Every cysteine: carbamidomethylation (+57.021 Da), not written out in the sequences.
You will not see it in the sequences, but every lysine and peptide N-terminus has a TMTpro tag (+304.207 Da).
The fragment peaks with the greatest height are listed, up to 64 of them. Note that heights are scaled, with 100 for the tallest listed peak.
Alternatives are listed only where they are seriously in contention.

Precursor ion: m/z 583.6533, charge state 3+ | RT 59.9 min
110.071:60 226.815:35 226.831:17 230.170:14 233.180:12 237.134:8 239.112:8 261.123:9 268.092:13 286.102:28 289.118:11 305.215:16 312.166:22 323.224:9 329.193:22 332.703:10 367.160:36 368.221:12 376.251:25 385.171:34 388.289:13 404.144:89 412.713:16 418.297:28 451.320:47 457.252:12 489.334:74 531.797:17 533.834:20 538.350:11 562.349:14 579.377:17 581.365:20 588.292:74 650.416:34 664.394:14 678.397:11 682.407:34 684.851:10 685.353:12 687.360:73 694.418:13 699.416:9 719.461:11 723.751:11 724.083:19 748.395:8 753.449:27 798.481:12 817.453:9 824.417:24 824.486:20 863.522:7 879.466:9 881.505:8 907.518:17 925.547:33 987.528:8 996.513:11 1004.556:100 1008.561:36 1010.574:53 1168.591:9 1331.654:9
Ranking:
  LYTAATHVMQPGR | 99%
Mods: only the fixed ones
Molecular formula: C71[13C]7H126N20[15N]2O21S
Monoisotopic mass: 1747.9364 Da
Mass error: +0.9 ppm
Bonds covered: 10 of 12
Source protein: Peptidase C45 hydrolase domain-containing protein (Bd1988, Q6MLL9)
Observed mass: 1747.938 Da
Order taken from the database: P11-R13
Annotated peaks: 110.071 [imm. H]; 305.215 [whole tag]; 312.166 [y3-NH3]; 329.193 [y3]; 412.713 [y7^2]; 418.297 [b1]; 457.252 [y4]; 531.797 [b7^2]; 581.365 [b2]; 588.292 [y5]; 664.394 [b3-H2O]; 682.407 [b3]; 687.360 [y6]; 753.449 [b4]; 824.417 [y7]; 824.486 [b5]; 907.518 [b6-H2O]; 925.547 [b6]; 996.513 [y9]; 1168.591 [y11]; 1331.654 [y12]

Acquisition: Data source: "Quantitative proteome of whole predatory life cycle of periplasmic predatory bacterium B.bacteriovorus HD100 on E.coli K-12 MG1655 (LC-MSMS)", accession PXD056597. The sample comes from Bdellovibrio bacteriovorus HD100. Sample details: strain: HD100 and K-12 MG1655; material: cell pellet; genotype: wild type; medium: Ca/HEPES buffer. Cleavage enzyme: trypsin. Mass spectrometer used: Orbitrap Fusion Lumos.